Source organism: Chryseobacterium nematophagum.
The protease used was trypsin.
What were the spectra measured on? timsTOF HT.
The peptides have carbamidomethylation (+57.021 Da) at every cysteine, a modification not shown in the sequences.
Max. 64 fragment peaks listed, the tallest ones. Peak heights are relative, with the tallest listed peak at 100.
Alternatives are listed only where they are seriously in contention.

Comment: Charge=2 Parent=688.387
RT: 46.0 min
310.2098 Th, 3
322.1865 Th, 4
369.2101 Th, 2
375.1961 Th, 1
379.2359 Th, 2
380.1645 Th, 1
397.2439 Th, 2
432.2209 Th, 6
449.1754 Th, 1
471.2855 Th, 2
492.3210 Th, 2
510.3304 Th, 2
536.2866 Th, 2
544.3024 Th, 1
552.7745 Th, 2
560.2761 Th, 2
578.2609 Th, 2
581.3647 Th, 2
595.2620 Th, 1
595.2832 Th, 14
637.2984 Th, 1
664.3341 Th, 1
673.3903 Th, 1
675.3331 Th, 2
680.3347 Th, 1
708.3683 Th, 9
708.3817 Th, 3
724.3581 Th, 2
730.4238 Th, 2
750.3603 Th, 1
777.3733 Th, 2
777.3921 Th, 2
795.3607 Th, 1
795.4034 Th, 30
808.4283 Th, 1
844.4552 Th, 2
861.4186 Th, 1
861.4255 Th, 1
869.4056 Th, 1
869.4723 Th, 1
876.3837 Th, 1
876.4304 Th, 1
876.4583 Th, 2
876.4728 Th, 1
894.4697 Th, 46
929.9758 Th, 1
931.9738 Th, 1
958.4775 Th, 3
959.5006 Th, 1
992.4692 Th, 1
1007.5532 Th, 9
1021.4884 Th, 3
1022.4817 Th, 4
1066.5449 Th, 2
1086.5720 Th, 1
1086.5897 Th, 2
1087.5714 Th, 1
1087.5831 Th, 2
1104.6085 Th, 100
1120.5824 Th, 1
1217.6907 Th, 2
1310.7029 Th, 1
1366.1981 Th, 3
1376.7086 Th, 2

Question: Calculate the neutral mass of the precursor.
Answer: The value is 1374.759 Da, the product of (m/z − 1.00728) and 2.

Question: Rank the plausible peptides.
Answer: TGIPIVSLYGNNK 99%

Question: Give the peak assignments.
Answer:
375.1961 y3
432.2209 y4
595.2832 y5
708.3683 y6
795.4034 y7
894.4697 y8
1007.5532 y9
1104.6085 y10
1217.6907 y11
369.2101 b4
581.3647 b6
578.2609 y5-NH3
777.3921 y7-H2O
876.4583 y8-H2O
1086.5897 y10-H2O
1087.5831 y10-NH3
397.2439 int(PIVS)
449.1754 int(YGNN)
510.3304 int(PIVSL)
673.3903 int(PIVSLY)